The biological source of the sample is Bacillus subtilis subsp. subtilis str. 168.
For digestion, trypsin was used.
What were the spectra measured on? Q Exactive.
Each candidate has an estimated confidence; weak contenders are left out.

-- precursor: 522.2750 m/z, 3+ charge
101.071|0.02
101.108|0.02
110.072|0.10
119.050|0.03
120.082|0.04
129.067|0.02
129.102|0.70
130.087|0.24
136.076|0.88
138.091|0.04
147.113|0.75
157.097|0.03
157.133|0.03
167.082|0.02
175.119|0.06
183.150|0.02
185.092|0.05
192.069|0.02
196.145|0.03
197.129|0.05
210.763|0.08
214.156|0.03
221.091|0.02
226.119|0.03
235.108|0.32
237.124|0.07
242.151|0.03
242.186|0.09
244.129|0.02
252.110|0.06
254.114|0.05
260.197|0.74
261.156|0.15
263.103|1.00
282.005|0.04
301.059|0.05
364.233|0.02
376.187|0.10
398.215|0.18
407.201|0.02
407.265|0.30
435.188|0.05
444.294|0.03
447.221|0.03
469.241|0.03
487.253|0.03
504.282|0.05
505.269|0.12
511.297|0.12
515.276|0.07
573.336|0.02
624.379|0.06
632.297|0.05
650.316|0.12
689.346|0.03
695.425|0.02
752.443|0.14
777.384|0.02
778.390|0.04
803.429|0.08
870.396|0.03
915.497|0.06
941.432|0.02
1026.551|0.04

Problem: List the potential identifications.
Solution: KSPSSYYGAIIHNK
Estimated confidence: 0.99
Other candidates: none in contention

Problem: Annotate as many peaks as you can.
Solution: 101.108 -> a1, 110.072 -> imm(H), 129.102 -> y1-H2O, 130.087 -> y1-NH3, 136.076 -> imm(Y), 147.113 -> y1, 157.097 -> b3^2+, 242.151 -> internal GAI, 244.129 -> b5^2+, 261.156 -> y2, 364.233 -> internal IIH, 398.215 -> y3, 435.188 -> internal PSSY, 469.241 -> b5-H2O, 487.253 -> b5, 511.297 -> y4, 624.379 -> y5, 632.297 -> b6-H2O, 650.316 -> b6, 695.425 -> y6, 752.443 -> y7, 870.396 -> b8, 915.497 -> y8, 941.432 -> b9

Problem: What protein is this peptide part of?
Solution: Poly(glycerol-phosphate) alpha-glucosyltransferase (tagE, P13484), residues 265 to 278.

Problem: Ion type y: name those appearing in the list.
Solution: y1, y2, y3, y4, y5, y6, y7 and y8.

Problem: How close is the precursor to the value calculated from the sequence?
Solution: Theory gives m/z 522.2755; the error is then -0.9 ppm.